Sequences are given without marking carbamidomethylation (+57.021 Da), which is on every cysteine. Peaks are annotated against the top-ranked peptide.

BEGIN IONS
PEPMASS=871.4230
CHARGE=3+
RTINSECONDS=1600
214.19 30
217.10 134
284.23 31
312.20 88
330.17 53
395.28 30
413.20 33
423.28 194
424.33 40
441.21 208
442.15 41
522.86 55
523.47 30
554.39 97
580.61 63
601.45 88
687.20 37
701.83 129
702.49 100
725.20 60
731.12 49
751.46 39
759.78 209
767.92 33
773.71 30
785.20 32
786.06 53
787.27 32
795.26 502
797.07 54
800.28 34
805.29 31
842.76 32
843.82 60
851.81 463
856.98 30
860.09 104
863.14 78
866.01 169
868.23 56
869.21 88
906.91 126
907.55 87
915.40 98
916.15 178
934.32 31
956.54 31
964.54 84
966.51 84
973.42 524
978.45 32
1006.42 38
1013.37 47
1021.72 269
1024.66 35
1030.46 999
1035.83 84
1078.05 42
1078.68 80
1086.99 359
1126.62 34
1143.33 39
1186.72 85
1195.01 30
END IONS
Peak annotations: y5 at 601.45, y9++ at 522.86, y12++ at 701.83, y13++ at 759.78, y14++ at 795.26, y15++ at 851.81, y16++ at 915.40, y17++ at 973.42, y18++ at 1030.46, y19++ at 1086.99, b3 at 312.20, b4 at 441.21, b5 at 554.39, b9 at 1024.66, b15++ at 863.14, b4-H2O at 423.28, a3 at 284.23, b4-H2O iso1 at 424.33, b4 iso1 at 442.15
Top candidate: (pyro)-QLSELNDQLADNEDRTADVQRAK
Confidence: almost certain
Chemical formula: C106H174N34O43
Cleavages seen: 12 of 22
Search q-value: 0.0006
Protein: Myosin-4 (unc-54, P02566)
Species: Caenorhabditis elegans
Measured neutral mass: 2611.247 Da

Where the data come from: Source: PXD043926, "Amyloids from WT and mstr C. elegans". The sample originates from Caenorhabditis elegans. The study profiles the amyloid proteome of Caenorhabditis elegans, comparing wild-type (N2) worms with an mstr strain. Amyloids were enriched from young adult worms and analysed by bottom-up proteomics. Experimental condition: strain: N2; genotype: wild type; material: whole worms; time: young adult; extract: amyloid enrichment (water-recovered, NaCl-precipitated insoluble fraction). Protease for the digest: trypsin. Acquisition: HCD on Orbitrap Fusion Lumos. Expect fragment mass errors of up to 0.5 m/z.